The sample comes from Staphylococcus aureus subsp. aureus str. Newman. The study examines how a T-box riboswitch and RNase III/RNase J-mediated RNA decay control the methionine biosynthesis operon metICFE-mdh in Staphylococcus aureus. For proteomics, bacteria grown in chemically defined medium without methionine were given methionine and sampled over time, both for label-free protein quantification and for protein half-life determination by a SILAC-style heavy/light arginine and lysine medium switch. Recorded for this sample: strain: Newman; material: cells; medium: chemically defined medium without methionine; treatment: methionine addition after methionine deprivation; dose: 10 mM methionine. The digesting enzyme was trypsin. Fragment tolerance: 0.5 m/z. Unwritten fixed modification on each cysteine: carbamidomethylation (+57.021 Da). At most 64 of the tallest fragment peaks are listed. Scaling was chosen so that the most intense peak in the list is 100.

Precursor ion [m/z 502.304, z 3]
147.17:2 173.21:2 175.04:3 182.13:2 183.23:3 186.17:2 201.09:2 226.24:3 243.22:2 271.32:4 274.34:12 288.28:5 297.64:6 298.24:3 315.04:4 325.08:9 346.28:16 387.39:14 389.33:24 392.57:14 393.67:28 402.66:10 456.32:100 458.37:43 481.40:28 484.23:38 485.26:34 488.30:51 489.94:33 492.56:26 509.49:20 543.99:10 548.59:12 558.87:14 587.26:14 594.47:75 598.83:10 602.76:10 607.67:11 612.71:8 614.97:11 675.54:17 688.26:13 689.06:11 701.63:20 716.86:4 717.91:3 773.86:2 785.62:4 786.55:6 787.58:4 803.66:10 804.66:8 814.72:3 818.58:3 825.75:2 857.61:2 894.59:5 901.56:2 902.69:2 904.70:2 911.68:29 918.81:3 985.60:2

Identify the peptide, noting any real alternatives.
RVPQIPLNVVDVR 99%

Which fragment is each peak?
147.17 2 ?
173.21 2 ?
175.04 3 ?
182.13 2 ?
183.23 3 ?
186.17 2 ?
201.09 2 ?
226.24 3 ?
243.22 2 ?
271.32 4 ?
274.34 12 y2
288.28 5 ?
297.64 6 ?
298.24 3 ?
315.04 4 ?
325.08 9 ?
346.28 16 b6++
387.39 14 ?
389.33 24 y3
392.57 14 ?
393.67 28 ?
402.66 10 b7++
456.32 100 y8++
458.37 43 ?
481.40 28 b4
484.23 38 ?
485.26 34 ?
488.30 51 y4
489.94 33 ?
492.56 26 ?
509.49 20 b9++
543.99 10 ?
548.59 12 ?
558.87 14 b10++
587.26 14 ?
594.47 75 b5
598.83 10 ?
602.76 10 ?
607.67 11 b11-H2O++
612.71 8 ?
614.97 11 ?
675.54 17 ?
688.26 13 ?
689.06 11 ?
701.63 20 y6
716.86 4 ?
717.91 3 ?
773.86 2 ?
785.62 4 ?
786.55 6 ?
787.58 4 ?
803.66 10 ?
804.66 8 b7
814.72 3 y7
818.58 3 ?
825.75 2 ?
857.61 2 ?
894.59 5 y8-NH3
901.56 2 ?
902.69 2 ?
904.70 2 ?
911.68 29 y8
918.81 3 ?
985.60 2 ?

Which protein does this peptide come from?
Oxidoreductase family protein (NWMN_0321, A0A0H3K658), residues 214 to 226.

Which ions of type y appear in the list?
y2, y3, y4, y6, y7 and y8.

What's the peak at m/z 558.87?
m/z 558.87 is labelled b10++, which refers to the first 10 residues (RVPQIPLNVV), charge 2+.

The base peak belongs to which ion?
mz=456.32; ion=y8++; description=the last 8 residues (PLNVVDVR), charge 2+